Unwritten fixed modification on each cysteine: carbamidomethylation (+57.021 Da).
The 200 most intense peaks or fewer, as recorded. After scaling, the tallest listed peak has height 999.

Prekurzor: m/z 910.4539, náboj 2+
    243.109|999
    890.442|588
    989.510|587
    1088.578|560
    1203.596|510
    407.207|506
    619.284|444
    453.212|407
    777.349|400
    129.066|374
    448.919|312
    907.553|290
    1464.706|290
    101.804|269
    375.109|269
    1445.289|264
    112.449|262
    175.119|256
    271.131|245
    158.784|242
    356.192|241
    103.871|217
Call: AGNLNFDVVIASPDTMR (99%)
PTMs: none; Elemental formula: C78H126N22O26S; Monoisotopic mass: 1818.8934 Da; Error: -0.1 ppm; Protein match: Large ribosomal subunit protein uL1 (rplA, Q0K603); Residues: 106-122; Protein's organism: Cupriavidus necator; Measured neutral mass: 1818.893 Da
Annotated peaks:
  129.066 b2
  175.119 y1
  243.109 b3
  356.192 b4
  407.207 y3
  453.212 b5-NH3
  619.284 y5
  777.349 y7
  890.442 y8
  989.510 y9
  1088.578 y10
  1203.596 y11
  1464.706 y13

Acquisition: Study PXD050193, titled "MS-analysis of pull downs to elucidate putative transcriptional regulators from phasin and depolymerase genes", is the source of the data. The origin of the sample is Cupriavidus necator H16. Experimental condition: strain: Re2058/pCB113 (derived from H16); material: promoter pull-down eluate from crude protein extract; medium: mineral salts medium with canola oil and urea; treatment: promoter DNA pull-down. The peptides result from digestion with trypsin. The peptides were measured on Q Exactive HF. Multiply charged fragments may be listed at their singly charged m/z, since the data were charge-deconvoluted.